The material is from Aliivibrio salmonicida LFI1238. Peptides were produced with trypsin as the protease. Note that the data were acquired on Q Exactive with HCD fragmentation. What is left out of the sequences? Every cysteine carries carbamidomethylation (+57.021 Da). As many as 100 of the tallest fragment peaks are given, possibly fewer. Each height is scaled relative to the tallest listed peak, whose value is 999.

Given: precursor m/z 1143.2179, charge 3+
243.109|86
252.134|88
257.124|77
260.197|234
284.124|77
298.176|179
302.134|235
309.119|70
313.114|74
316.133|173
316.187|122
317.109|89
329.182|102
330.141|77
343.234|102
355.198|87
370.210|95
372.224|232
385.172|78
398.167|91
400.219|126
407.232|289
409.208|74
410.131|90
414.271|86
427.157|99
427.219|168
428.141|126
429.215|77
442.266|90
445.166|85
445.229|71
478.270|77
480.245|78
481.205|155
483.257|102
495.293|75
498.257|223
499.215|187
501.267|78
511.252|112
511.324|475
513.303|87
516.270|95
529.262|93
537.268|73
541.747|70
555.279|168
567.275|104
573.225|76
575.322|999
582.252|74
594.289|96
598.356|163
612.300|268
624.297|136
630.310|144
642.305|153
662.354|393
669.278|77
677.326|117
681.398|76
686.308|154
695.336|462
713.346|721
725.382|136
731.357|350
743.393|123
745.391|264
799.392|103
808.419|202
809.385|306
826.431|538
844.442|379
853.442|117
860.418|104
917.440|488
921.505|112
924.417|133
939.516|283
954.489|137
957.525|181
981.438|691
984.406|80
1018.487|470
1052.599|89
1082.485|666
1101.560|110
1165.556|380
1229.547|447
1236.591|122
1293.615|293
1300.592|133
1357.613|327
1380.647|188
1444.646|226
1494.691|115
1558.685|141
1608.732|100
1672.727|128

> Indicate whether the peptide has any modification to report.
Reportable modification: yes; oxidation on M28 and oxidation on M32.

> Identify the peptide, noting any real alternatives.
1) TLTEAGSAIILGAQNSDLNNSGAFTGDM[+15.9949]SPAM[+15.9949]LK	0.99

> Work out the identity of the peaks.
y_2+ = 260.20 | y_3+ = 407.23 | y_4+ = 478.27 | y_5+ = 575.32 | y_6+ = 662.35 | y_7+ = 809.39 | y_8+ = 924.42 | y_9+ = 981.44 | y_10+ = 1082.49 | y_10++ = 541.75 | y_11+ = 1229.55 | y_12+ = 1300.59 | y_13+ = 1357.61 | y_14+ = 1444.65 | y_15+ = 1558.69 | y_16+ = 1672.73 | b_3+ = 316.19 | b_4+ = 445.23 | b_5+ = 516.27 | b_8+ = 731.36 | b_9+ = 844.44 | b_10+ = 957.53 | y_3-CH4SO+ = 343.23 | y_4-CH4SO+ = 414.27 | y_5-CH4SO+ = 511.32 | y_6-CH4SO+ = 598.36 | y_7-CH4SO+ = 745.39 | y_8-CH4SO+ = 860.42 | y_9-CH4SO+ = 917.44 | y_10-CH4SO+ = 1018.49 | y_11-CH4SO+ = 1165.56 | y_12-CH4SO+ = 1236.59 | y_13-CH4SO+ = 1293.62 | y_14-CH4SO+ = 1380.65 | y_15-CH4SO+ = 1494.69 | y_16-CH4SO+ = 1608.73 | b_3-H2O+ = 298.18 | b_4-H2O+ = 427.22 | b_5-H2O+ = 498.26 | b_6-H2O+ = 555.28 | b_7-H2O+ = 642.31 | b_8-H2O+ = 713.35 | b_9-H2O+ = 826.43 | b_10-H2O+ = 939.52 | b_11-H2O+ = 1052.60 | internal QN = 243.11 | internal GAQ = 257.12 | internal TEA-H2O = 284.12 | internal TEA = 302.13 | internal PAM[+15.9949] = 316.13 | internal NSD = 317.11 | internal GSAI = 329.18 | internal QNS = 330.14 | internal LGAQ = 370.21 | internal PAM[+15.9949]L = 429.22 | internal QNSD = 445.17

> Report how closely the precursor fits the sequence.
Referenced to the computed m/z of 1143.2167, the error is +1.0 ppm.